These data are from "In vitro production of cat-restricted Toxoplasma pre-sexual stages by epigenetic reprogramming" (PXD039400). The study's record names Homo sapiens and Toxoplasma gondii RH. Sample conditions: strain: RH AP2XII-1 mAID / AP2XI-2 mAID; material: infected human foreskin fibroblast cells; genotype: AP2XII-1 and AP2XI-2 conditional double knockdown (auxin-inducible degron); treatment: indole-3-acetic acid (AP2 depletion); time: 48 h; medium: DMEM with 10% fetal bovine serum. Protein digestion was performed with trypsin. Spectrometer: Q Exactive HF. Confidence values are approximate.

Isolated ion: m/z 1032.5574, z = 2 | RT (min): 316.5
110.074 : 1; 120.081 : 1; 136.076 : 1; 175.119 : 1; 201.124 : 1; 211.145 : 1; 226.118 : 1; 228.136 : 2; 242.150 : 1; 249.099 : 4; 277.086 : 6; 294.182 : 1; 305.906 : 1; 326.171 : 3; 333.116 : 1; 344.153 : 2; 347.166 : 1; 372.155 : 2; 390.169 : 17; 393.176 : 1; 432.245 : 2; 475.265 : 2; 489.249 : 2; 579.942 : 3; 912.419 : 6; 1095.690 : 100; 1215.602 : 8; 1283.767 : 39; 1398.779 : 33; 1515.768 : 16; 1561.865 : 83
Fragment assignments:
y1 +R: 175.119
y11: 1095.690
y13 +ST: 1283.767
y14 +D: 1398.779
y15 +Y: 1561.865
b2 +M(+15.99)E: 277.086
b3 +L: 390.169
b3-64: 326.171
b3-18: 372.155
int. TV: 201.124
Imm-Y: 136.076
Top candidate: M(+15.99)ELIYDSTPAALATVLLAR (0.90)
PTMs: oxidation on M1
Formula: C92H154N22O29S
Monoisotopic mass: 2063.0973 Da
Precursor error: +1.4 ppm
Share of listed intensity explained: 83%
Precursor neutral mass: 2063.100 Da
Order taken from the database: M1-E2, S7-T8, P9-A18